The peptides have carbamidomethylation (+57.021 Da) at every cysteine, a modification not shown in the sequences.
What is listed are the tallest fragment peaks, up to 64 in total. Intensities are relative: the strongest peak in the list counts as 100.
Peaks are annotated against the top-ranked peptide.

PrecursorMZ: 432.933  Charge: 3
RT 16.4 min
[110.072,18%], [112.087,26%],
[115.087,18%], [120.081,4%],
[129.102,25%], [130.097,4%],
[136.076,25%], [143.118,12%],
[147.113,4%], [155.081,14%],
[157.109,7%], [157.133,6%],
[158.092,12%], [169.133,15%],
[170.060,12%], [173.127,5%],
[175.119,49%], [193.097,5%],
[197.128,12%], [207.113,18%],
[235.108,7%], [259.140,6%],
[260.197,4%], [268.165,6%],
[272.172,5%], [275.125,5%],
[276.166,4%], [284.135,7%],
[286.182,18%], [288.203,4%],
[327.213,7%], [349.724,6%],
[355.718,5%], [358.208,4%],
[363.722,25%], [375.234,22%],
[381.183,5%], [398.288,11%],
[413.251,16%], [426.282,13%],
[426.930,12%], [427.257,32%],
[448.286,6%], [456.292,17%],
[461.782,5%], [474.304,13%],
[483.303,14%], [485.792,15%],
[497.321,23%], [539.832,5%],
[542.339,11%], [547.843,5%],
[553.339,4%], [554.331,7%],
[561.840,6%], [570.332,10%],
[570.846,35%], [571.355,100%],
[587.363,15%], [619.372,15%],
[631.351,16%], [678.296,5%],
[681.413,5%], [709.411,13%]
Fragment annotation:
| m/z | ion |
|---|---|
| 175.119 | y1 |
| 276.166 | y2 |
| 375.234 | y3 |
| 474.304 | y4 |
| 571.355 | y5 |
| 286.182 | y5^2 |
| 485.792 | y9^2 |
| 542.339 | y10^2 |
| 570.846 | y11^2 |
| 327.213 | b3 |
| 426.282 | b4 |
| 483.303 | b5 |
| 570.332 | b6 |
| 363.722 | b7^2 |
| 461.782 | b9^2 |
| 561.840 | b11^2 |
| 157.109 | y1-18 |
| 158.092 | y1-17 |
| 259.140 | y2-17 |
| 358.208 | y3-17 |
| 456.292 | y4-18 |
| 554.331 | y5-17 |
| 355.718 | y6-17^2 |
| 709.411 | b7-17 |
| 398.288 | a4 |
| 426.930 | prec-18^3 |
| 427.257 | prec-17^3 |
| 169.133 | internal-PV-28 |
| 197.128 | internal-PV |
| 112.087 | R-17 immonium |
Suggested sequence: RGLVGSRPVVTR (prob. 0.99)
Formula: C55H101N21O15
Monoisotopic mass: 1295.7786 Da
Explained intensity: 61%
Bond coverage: 11 of 11
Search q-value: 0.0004
Protein: Mucin-5B (MUC5B, Q9HC84)
Species: Homo sapiens
Observed mass: 1295.777 Da
Residues the ladder does not order: none

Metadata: The biological material was derived from Homo sapiens. Experimental condition: material: sputum. Cleavage enzyme: trypsin. Measurements were performed with Q Exactive HF as the instrument.